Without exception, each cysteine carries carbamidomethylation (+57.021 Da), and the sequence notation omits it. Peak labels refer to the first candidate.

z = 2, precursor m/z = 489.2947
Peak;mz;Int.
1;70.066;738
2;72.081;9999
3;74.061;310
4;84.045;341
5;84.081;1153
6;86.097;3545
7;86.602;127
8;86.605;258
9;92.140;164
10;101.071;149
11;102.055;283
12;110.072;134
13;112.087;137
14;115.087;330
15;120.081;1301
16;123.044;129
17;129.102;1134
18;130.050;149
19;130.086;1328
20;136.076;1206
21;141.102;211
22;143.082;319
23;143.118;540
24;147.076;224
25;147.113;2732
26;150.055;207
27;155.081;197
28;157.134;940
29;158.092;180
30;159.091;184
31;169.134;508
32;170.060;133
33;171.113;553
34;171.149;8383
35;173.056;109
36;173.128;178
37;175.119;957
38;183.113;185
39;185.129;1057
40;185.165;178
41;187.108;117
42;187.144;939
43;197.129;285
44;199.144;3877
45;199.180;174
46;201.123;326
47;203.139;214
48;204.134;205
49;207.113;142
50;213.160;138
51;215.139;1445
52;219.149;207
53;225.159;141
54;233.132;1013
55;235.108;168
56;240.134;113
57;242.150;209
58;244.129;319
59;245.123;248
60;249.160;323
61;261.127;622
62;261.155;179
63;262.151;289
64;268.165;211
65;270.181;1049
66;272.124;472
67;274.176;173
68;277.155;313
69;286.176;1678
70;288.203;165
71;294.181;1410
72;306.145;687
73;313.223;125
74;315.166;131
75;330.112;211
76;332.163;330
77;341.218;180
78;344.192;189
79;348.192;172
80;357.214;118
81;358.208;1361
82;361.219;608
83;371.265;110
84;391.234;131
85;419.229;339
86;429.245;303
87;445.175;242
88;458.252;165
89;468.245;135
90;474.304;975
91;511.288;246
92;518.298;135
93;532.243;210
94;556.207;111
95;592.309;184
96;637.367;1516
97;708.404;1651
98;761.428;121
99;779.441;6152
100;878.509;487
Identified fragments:
ion	m/z
Imm-V	72.081
Imm-L/I	86.097
Imm-R-NH3	112.087
AA-CO internal	115.087
Imm-Y	136.076
AA internal	143.082
VA-CO internal	143.118
y1-NH3	158.092
VA internal	171.113
a2	171.149
y1	175.119
LV-CO internal	185.165
VS internal	187.108
b2	199.144
AY-CO internal	207.113
LV internal	213.160
AY internal	235.108
VAA internal	242.150
y2-NH3	245.123
YL-CO internal	249.160
y2	262.151
b3	270.181
YL internal	277.155
AAY internal	306.145
a4	313.223
b4	341.218
y3-NH3	344.192
AYL internal	348.192
y3	361.219
AAYL internal	419.229
y4	474.304
y5	637.367
y6	708.404
y7-H2O	761.428
y7	779.441
y8	878.509
Best match: VVAAYLVSR
Probability correct: 99%
Not ruled out: -
Modified residues: none | Formula: C45H76N12O12 | Theoretical neutral mass: 976.5706 Da | Precursor error: +4.4 ppm | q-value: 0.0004 | Protein: Aspartokinase (Cthe_1375, A3DF78) | Position in protein: 126-134 | Protein's organism: Acetivibrio thermocellus | Residues whose order the peaks leave open: none

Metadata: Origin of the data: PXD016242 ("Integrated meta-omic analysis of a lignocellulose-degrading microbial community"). Experimental condition: organism: SEM1b microbial consortium (Ruminiclostridium thermocellum, Coprothermobacter proteolyticus, Methanothermobacter thermautotrophicus and others); material: cells from culture; medium: spruce cellulose medium; time: 38 h. Cleavage enzyme: trypsin. Recorded with HCD fragmentation (instrument: Q Exactive).